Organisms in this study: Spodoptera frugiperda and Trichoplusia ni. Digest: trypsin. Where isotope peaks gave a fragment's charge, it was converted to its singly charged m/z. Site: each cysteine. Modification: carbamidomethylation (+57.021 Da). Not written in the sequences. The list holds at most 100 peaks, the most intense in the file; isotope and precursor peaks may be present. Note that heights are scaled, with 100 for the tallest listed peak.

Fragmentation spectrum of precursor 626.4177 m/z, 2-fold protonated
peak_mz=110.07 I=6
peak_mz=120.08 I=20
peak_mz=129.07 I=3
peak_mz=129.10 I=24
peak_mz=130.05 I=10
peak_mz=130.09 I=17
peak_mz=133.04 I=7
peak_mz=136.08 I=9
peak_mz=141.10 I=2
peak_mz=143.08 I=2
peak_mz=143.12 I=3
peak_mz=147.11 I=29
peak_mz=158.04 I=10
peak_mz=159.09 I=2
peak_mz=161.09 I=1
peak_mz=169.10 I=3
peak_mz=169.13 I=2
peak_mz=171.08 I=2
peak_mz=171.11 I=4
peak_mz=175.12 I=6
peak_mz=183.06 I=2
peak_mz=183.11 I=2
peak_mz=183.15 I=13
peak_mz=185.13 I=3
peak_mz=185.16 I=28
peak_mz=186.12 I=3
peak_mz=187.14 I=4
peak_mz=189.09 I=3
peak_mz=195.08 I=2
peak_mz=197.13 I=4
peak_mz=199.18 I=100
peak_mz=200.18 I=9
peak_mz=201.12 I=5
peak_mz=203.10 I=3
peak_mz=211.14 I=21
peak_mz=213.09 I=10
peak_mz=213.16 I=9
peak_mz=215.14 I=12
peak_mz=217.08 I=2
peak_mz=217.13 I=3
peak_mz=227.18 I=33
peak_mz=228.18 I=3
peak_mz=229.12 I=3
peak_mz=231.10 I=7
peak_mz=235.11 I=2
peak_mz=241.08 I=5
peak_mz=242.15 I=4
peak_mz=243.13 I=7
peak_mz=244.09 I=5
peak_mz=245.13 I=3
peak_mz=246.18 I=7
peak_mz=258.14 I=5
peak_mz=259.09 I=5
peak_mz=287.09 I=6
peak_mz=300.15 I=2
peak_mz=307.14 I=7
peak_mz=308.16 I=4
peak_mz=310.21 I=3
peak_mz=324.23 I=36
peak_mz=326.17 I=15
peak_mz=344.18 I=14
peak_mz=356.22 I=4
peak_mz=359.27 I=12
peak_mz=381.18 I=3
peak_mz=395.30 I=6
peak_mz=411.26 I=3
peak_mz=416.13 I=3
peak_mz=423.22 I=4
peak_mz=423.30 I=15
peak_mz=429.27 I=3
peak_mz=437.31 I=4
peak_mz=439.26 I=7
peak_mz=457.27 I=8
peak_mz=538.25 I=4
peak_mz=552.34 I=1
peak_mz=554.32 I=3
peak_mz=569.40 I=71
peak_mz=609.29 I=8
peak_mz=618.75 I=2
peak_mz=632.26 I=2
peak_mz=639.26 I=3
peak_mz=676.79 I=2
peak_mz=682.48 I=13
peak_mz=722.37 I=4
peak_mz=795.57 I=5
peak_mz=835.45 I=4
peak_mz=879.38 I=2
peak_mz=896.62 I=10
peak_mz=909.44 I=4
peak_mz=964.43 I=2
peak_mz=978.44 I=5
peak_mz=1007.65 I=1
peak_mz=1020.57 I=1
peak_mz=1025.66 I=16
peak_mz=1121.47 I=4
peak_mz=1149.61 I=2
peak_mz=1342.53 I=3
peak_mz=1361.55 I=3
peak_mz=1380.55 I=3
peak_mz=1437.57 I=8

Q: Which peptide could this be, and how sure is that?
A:
* IIETLIPILVK - 99%

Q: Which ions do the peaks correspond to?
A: 129.10 = y1-H2O; 130.09 = y1-NH3; 147.11 = y1; 183.15 = internal IP-CO; 185.16 = internal LV-CO; 187.14 = internal TL-CO; 197.13 = internal TL-H2O; 199.18 = a2; 200.18 = a2 M+1; 203.10 = internal ET-CO; 211.14 = internal IP; 213.09 = internal ET-H2O; 213.16 = internal LV; 215.14 = internal TL; 227.18 = b2; 228.18 = b2 M+1; 231.10 = internal ET; 243.13 = internal IE; 246.18 = y2; 324.23 = internal LIP; 326.17 = internal IET-H2O; 344.18 = internal IET; 356.22 = b3; 359.27 = y3; 423.30 = internal PILV; 429.27 = a4; 437.31 = internal LIPI; 439.26 = b4-H2O; 457.27 = b4; 552.34 = b5-H2O; 569.40 = y5; 682.48 = y6; 795.57 = y7; 896.62 = y8; 1007.65 = y9-H2O; 1025.66 = y9

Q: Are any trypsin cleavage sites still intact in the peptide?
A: The peptide contains none.

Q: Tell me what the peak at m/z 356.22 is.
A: The annotation at m/z 356.22 is b3, which stands for the first 3 residues (IIE), charge 1+.

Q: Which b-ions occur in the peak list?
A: b2, b3 and b4.